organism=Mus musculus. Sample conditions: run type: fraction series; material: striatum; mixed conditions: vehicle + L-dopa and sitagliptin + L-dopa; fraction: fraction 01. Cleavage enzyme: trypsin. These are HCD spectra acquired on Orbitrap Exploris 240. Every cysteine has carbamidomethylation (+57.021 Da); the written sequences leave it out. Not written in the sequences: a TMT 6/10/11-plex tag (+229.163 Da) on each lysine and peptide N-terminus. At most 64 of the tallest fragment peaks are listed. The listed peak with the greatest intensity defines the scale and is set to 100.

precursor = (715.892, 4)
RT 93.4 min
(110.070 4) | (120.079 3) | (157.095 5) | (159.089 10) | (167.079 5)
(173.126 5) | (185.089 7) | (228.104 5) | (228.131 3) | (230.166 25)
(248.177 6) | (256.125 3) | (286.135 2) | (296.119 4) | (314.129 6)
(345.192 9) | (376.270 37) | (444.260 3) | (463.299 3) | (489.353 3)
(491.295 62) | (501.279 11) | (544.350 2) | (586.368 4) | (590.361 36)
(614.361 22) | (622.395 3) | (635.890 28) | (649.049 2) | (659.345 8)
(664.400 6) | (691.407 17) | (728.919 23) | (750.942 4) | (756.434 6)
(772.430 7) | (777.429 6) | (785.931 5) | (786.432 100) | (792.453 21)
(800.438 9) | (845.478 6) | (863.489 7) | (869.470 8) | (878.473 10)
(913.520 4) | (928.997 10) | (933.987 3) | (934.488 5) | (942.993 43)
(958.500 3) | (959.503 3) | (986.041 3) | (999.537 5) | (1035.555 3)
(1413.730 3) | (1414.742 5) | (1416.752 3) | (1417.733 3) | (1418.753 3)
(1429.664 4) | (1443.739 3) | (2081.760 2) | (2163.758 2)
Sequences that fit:
* DVGIWLKGEDPSELATTVDK (prob. 0.99)
Elemental formula: C120[13C]12H213N26[15N]3O40
Intensity explained: 83%
Taxon: Mus musculus
Observed mass: 2859.539 Da
Stretches of unproven order: P11-S12
What each peak is:
internal-VG: 157.095
imm. W: 159.089
internal-PS-H2O: 167.079
internal-PS: 185.089
tag ion: 230.166
internal-PSE-H2O: 296.119
internal-PSE: 314.129
b1: 345.192
y1: 376.270
b2: 444.260
y2: 491.295
b3: 501.279
a4: 586.368
y3: 590.361
b4: 614.361
b7++: 635.890
internal-KGED: 659.345
b8++: 664.400
y4: 691.407
b9++: 728.919
b10-H2O++: 777.429
b10++: 786.432
y5: 792.453
b5: 800.438
y6-H2O: 845.478
y6: 863.489
b12-H2O++: 869.470
b12++: 878.473
b6: 913.520
b13-H2O++: 933.987
b13-NH3++: 934.488
b13++: 942.993
b14++: 999.537